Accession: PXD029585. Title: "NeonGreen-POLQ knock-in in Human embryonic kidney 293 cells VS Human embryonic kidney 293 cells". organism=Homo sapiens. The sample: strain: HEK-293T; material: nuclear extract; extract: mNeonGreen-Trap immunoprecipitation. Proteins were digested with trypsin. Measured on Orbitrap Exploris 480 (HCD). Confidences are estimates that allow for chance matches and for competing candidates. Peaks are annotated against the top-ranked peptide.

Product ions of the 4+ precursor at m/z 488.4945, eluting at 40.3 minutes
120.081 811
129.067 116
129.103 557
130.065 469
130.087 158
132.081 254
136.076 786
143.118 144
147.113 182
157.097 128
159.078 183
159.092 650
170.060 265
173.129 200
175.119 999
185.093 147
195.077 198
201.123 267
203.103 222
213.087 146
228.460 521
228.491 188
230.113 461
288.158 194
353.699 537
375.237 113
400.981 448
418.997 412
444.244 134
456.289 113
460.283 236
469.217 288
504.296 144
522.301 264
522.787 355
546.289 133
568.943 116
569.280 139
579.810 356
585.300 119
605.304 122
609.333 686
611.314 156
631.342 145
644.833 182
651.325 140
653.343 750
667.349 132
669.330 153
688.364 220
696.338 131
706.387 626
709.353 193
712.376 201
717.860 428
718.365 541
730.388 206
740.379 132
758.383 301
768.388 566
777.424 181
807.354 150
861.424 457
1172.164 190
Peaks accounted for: F immonium (120.081) | Y immonium (136.076) | W immonium (159.092) | y1 (175.119) | b2-NH3 (213.087) | b2 (230.113) | y8²⁺ (522.787) | y9²⁺ (579.810) | y10-NH3²⁺ (644.833) | y10²⁺ (653.343) | y11-NH3²⁺ (709.353) | y11²⁺ (717.860) | y5 (718.365) | y12²⁺ (768.388) | y13²⁺ (861.424)
First choice: TQWTEFNGIRDYHKR
Reliability: 99%
Modified residues: none | Formula: C87H127N27O25 | Calculated mass: 1949.9496 Da | Explained intensity: 40% | Bonds covered: 8 of 14 | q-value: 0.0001 | Source protein: Inactive ubiquitin thioesterase OTULINL (OTULINL, Q9NUU6) | Location: 208-222 | Protein's organism: Homo sapiens | Order not shown by the fragments: T1-Q2, G8-R10, D11-K14